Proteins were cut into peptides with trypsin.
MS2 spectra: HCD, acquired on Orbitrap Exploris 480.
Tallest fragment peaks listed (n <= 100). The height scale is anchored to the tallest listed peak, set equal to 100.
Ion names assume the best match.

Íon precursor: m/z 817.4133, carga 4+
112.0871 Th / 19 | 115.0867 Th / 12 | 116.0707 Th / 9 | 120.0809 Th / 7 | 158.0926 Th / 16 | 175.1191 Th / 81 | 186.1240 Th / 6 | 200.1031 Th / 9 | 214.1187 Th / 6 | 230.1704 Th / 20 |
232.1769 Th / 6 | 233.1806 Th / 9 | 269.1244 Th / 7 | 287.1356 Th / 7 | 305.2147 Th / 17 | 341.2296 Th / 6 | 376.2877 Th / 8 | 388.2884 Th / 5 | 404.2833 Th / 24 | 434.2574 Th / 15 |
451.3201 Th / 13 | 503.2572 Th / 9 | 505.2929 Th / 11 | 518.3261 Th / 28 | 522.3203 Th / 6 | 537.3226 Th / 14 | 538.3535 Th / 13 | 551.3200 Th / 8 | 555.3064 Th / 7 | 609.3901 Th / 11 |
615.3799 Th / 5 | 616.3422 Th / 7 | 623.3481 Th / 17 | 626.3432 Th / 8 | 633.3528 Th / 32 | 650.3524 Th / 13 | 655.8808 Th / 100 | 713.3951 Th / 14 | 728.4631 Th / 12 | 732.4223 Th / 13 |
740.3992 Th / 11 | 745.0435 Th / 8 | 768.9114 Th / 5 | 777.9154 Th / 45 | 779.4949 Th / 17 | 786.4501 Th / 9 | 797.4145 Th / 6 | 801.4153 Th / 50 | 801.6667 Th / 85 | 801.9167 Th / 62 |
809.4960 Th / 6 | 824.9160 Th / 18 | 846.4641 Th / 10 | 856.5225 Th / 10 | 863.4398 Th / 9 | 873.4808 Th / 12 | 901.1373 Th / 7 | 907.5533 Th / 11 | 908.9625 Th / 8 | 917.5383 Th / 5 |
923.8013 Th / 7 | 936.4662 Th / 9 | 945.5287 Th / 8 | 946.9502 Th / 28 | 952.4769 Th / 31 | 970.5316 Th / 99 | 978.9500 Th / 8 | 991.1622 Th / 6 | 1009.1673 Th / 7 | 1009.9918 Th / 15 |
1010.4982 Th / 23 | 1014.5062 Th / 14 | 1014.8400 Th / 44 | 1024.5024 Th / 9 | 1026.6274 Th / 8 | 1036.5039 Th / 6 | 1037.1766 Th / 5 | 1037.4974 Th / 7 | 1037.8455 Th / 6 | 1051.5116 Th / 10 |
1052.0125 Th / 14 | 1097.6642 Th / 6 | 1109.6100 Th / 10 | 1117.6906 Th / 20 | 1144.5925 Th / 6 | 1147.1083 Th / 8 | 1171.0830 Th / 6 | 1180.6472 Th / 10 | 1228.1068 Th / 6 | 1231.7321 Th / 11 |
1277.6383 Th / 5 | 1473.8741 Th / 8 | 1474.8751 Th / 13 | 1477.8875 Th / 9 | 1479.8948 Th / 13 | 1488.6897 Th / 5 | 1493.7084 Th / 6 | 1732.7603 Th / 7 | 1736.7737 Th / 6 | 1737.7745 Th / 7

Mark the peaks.
175.12 is y1 +R; 503.26 is y4 +AQE; 616.34 is y5 +L; 786.45 is y7 +GL; 873.48 is y8 +S; 970.53 is y9 +P; 655.88 is y12 2+ +LAR; 713.40 is y13 2+ +D; 777.92 is y14 2+ +E; 908.96 is y16 2+ +FD; 952.48 is y17 2+ +S; 1009.99 is y18 2+ +D; 434.26 is b1 +[+304.2071]-E; 505.29 is b2 +A; 633.35 is b3 +Q; 732.42 is b4 +V; 846.46 is b5 +N; 945.53 is b6 +V; 551.32 is b7 2+ +R; 978.95 is b14 2+; 158.09 is y1-NH3; 287.14 is y2-NH3; 1109.61 is y10-NH3; 555.31 is y10-NH3 2+; 1180.65 is y11-NH3; 768.91 is y14-H2O 2+; 917.54 is a6; 801.42 is parent-CH4SO 4+; 341.23 is int(LAR); 112.09 is immonium R-NH3; 120.08 is immonium F; 305.21 is intact tag; 801.67 is parent-CH4SO 4+ M+1; 801.92 is parent-CH4SO 4+ M+2; 1010.50 is y18 2+ M+1

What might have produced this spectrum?
#1 [+304.2071]-EAQVNVRM[+15.9949]DSFDEDLARPSGLLAQER 99%

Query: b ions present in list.
b1, b2, b3, b4, b5, b6, b7 and b14.